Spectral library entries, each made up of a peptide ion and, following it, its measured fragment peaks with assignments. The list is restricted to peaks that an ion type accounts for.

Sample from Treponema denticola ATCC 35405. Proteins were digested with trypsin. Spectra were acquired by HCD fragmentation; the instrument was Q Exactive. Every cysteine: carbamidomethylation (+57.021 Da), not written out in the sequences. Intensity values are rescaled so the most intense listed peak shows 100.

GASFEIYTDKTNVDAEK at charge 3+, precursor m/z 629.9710
```
mz:129.102 ab:100.0 = y1-18
mz:136.076 ab:63.8 = immonium Y
mz:120.081 ab:58.6 = immonium F
mz:147.113 ab:39.8 = y1
mz:130.086 ab:24.7 = y1-17
mz:129.066 ab:18.3 = b2
mz:776.379 ab:15.6 = y7
mz:364.150 ab:14.5 = internal SFE
mz:1120.550 ab:13.8 = y10
mz:258.144 ab:13.8 = y2-18
mz:347.193 ab:11.8 = y3
mz:216.098 ab:11.6 = b3
mz:642.312 ab:10.3 = y11^2
mz:462.220 ab:9.9 = y4
mz:1283.608 ab:8.6 = y11
mz:904.477 ab:7.1 = y8
mz:675.327 ab:6.9 = y6
mz:561.286 ab:6.8 = y5
mz:1019.503 ab:6.8 = y9
mz:276.158 ab:6.3 = y2
mz:560.779 ab:5.5 = y10^2
mz:198.088 ab:5.1 = b3-18
mz:346.140 ab:4.7 = internal SFE-18
mz:763.375 ab:4.2 = y13^2
mz:633.304 ab:3.9 = y11-18^2
```
Chance of being right: 99%

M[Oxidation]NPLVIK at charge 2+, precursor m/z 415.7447
```
mz:129.102 ab:100.0 = y1-18
mz:147.113 ab:75.0 = y1
mz:130.086 ab:58.4 = y1-17
mz:310.213 ab:44.8 = internal PLV
mz:260.197 ab:36.1 = y2
mz:569.401 ab:24.8 = y5
mz:359.265 ab:19.6 = y3
mz:198.088 ab:15.4 = b2-64
mz:262.086 ab:14.1 = b2
mz:472.349 ab:11.0 = y4
mz:408.224 ab:10.5 = b4-64
mz:507.292 ab:10.0 = b5-64
mz:245.058 ab:9.4 = b2-17
mz:342.113 ab:6.8 = b3-17
mz:407.230 ab:6.5 = precursor-17^2
mz:472.223 ab:6.4 = b4
mz:423.297 ab:6.2 = internal PLVI
mz:554.264 ab:5.7 = b5-17
mz:242.187 ab:5.7 = y2-18
mz:285.205 ab:5.4 = y5^2
mz:444.229 ab:5.3 = a4
mz:424.256 ab:3.1 = internal NPLV
mz:359.139 ab:2.8 = b3
mz:295.140 ab:2.4 = b3-64
mz:455.195 ab:2.2 = b4-17
```
Chance of being right: 99%